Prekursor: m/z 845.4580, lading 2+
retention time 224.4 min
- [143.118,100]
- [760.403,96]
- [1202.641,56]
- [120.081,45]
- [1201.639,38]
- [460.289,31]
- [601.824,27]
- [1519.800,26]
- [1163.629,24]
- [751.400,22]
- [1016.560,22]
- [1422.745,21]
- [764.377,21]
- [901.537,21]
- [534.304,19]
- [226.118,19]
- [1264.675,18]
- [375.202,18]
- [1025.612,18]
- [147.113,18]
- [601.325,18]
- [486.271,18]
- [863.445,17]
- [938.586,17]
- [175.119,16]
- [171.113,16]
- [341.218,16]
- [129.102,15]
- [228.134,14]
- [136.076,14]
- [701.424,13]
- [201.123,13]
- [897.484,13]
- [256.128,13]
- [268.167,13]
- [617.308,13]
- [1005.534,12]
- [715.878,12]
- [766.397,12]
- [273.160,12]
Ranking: {"(cam)-LPGTTFDSLLQEALK": "85%"}
Theoretical neutral mass: 1688.8985 Da
Error: +1.7 ppm
Matched intensity: 52%
Bond coverage: 8 of 14
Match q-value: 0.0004
Annotated peaks: 120.081 [immonium F] | 129.102 [y(1)-H2O] | 143.118 [a(1)] | 147.113 [y(1)] | 171.113 [b(1)] | 201.123 [int SL] | 256.128 [int PGT] | 268.167 [b(2)] | 701.424 [y(6)] | 751.400 [y(14)-H2O(2+)] | 760.403 [y(14)(2+)] | 901.537 [y(8)] | 1016.560 [y(9)] | 1163.629 [y(10)] | 1264.675 [y(11)] | 1422.745 [y(13)] | 1519.800 [y(14)]

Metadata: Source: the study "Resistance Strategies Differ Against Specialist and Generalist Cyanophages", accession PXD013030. Cleavage enzyme: trypsin. Acquisition details: instrument Q Exactive, fragmentation HCD.